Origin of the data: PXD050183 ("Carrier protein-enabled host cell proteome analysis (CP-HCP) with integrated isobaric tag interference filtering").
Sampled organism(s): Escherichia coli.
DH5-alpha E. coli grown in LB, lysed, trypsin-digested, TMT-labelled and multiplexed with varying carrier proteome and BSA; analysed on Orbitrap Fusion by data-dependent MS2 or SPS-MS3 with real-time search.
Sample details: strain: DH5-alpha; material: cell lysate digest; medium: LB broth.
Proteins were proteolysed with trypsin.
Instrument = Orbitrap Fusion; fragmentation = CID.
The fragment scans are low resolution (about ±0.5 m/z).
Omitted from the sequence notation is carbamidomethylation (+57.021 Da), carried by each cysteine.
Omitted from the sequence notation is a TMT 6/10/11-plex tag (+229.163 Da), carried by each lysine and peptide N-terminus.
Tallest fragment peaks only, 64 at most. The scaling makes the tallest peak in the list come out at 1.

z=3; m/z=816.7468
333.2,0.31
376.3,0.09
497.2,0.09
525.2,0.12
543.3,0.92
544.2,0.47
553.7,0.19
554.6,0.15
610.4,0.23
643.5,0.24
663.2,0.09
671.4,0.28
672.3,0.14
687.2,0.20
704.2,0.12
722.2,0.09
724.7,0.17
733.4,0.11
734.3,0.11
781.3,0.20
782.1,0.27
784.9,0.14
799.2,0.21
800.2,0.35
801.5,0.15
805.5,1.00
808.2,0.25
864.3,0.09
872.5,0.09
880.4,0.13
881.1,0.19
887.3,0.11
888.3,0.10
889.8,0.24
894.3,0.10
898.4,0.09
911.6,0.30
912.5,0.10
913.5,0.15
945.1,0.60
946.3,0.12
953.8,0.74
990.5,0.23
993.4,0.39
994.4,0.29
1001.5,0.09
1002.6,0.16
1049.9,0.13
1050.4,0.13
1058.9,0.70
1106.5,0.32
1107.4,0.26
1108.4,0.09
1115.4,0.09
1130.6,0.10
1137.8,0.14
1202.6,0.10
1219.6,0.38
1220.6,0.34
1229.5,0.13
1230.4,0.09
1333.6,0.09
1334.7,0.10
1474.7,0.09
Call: FDGNACVLLNNNSEQPIGTR
Match confidence: almost certain
Also possible: none
Precursor mass error: +4.9 ppm
Share of listed intensity explained: 48%
Bond coverage: 13 of 19
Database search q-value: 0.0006
Protein match: Large ribosomal subunit protein uL14 (rplN, P0ADY5)
Residues: 79-98
Protein's organism: Escherichia coli
Marked peaks:
y5 543.3
b15 2+ 953.8
b17 2+ 1058.9
b7 993.4
b9 1219.6
y7 800.2
b9 isotope 1220.6
b8 1106.5
y3 333.2
b7 isotope 994.4
y6 671.4
b8 isotope 1107.4
b12 2+ 781.3
y6 isotope 672.3
b19 2+ 1137.8
y11 1229.5
b14-H2O 2+ 880.4
y8 887.3
b5 734.3
b6 894.3
b9-NH3 1202.6
y11 isotope 1230.4
y9 1001.5
y10 1115.4
b10 1333.6